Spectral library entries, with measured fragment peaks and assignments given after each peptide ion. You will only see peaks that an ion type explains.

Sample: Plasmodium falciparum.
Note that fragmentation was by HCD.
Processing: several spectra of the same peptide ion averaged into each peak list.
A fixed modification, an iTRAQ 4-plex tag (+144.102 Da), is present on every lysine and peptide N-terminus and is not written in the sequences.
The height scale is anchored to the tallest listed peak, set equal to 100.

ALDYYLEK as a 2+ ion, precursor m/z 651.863
#1 136.076	15 immonium Y
#2 145.108	12 tag ion
#3 188.151	3 a1
#4 216.145	7 b1
#5 274.188	2 y1-17
#6 291.215	64 y1
#7 301.235	1 a2
#8 329.230	7 b2
#9 402.247	25 y2-18
#10 420.257	28 y2
#11 444.258	100 b3
#12 533.342	40 y3
#13 579.326	12 a4
#14 607.321	29 b4
#15 642.856	10 p-18^2
#16 696.405	33 y4
#17 742.391	5 a5
#18 770.383	13 b5
#19 859.468	42 y5
#20 883.465	5 b6
#21 956.486	2 y6-18
#22 974.494	12 y6
#23 1012.507	3 b7
#24 1087.575	6 y7
How sure: secure, 99%

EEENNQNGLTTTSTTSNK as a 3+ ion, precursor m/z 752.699
#1 145.109	35 tag ion
#2 175.108	14 internal TT-28
#3 184.072	17 internal SN-18
#4 185.093	49 internal TT-18
#5 202.083	11 internal SN
#6 203.104	15 internal TT
#7 226.083	14 internal EN-18
#8 229.094	38 internal NN
#9 244.094	13 internal EN
#10 246.158	11 a1
#11 274.153	19 b1
#12 291.216	100 y1
#13 388.233	16 y2-17
#14 403.197	27 b2
#15 405.260	72 y2
#16 475.270	11 y3-17
#17 492.292	84 y3
#18 532.240	43 b3
#19 593.341	76 y4
#20 646.283	56 b4
#21 694.389	66 y5
#22 760.327	58 b5
#23 781.421	89 y6
#24 871.360	14 b6-17
#25 882.470	55 y7
#26 888.386	67 b6
#27 983.519	43 y8
#28 1042.424	12 b8-17
#29 1059.444	32 b8
#30 1084.566	39 y9
How sure: secure, 99%

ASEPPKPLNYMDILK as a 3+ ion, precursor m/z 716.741
#1 136.076	18 immonium Y
#2 145.109	63 tag ion
#3 183.150	6 internal PL-28
#4 188.151	27 a1
#5 211.145	5 internal PL
#6 216.146	25 b1
#7 228.135	4 internal LN
#8 250.120	5 internal NY-28
#9 275.184	4 a2
#10 278.115	5 internal NY
#11 291.216	100 y1
#12 303.179	15 b2
#13 325.188	9 internal PLN
#14 370.258	5 internal PK
#15 404.228	21 a3
#16 404.300	45 y2
#17 410.139	4 internal YMD
#18 414.212	10 b3-18
#19 432.223	70 b3
#20 449.767	49 b6^2
#21 467.312	42 internal PPK
#22 488.254	4 internal PLNY
#23 517.385	36 y3
#24 524.184	4 internal NYMD
#25 529.276	10 b4
#26 554.836	8 b8^2
#27 611.858	14 b9^2
#28 632.413	17 y4
#29 693.391	5 b10^2
#30 734.322	7 internal PLNYMD
#31 761.953	5 y10^2
#32 763.453	11 y5
#33 791.494	6 internal PPKPLN
#34 810.479	8 y11^2
#35 816.424	10 b12^2
#36 859.005	38 y12^2
#37 898.528	4 b6
#38 926.515	7 y6
#39 1040.562	8 y7
#40 1250.699	16 y9
How sure: secure, 99%

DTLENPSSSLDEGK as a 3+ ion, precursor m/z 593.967
#1 102.055	11 immonium E
#2 145.109	34 tag ion
#3 157.098	15 internal PS-28
#4 167.082	14 internal PS-18
#5 173.129	14 internal SL-28
#6 185.093	12 internal PS
#7 201.125	12 internal SL
#8 226.084	8 internal EN-18
#9 229.120	5 internal LD
#10 244.094	6 internal EN
#11 245.078	5 internal DE
#12 260.138	14 b1
#13 291.216	63 y1
#14 331.212	5 y2-17
#15 348.238	91 y2
#16 361.186	20 b2
#17 446.277	14 a3
#18 459.272	26 y3-18
#19 474.272	33 b3
#20 477.282	57 y3
#21 575.325	6 a4
#22 592.310	78 y4
#23 603.315	61 b4
#24 689.364	7 a5
#25 700.333	10 b5-17
#26 705.396	16 y5
#27 717.358	100 b5
#28 792.428	15 y6
#29 879.460	21 y7
#30 966.493	7 y8
How sure: secure, 99%

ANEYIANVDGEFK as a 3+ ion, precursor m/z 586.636
#1 136.076	38 immonium Y
#2 145.108	14 tag ion
#3 159.077	3 internal GE-28
#4 169.061	3 internal GE-18
#5 173.056	5 internal DG
#6 185.129	3 internal IA
#7 186.088	15 internal AN
#8 186.124	13 internal NV-28
#9 187.072	5 internal GE
#10 214.119	12 internal NV
#11 215.103	3 internal VD
#12 216.145	4 b1
#13 244.093	5 internal NE
#14 291.216	67 y1
#15 302.099	4 internal DGE
#16 330.190	9 b2
#17 407.157	3 internal NEY
#18 431.238	9 a3
#19 438.285	61 y2
#20 459.233	70 b3
#21 549.317	6 y3-18
#22 567.330	6 y3
#23 594.302	20 a4
#24 604.286	3 b4-18
#25 606.338	3 y4-18
#26 622.297	100 b4
#27 624.350	44 y4
#28 721.364	6 y5-18
#29 739.377	40 y5
#30 806.418	20 b6
#31 838.444	6 y6
#32 920.463	13 b7
#33 952.488	3 y7
How sure: secure, 99%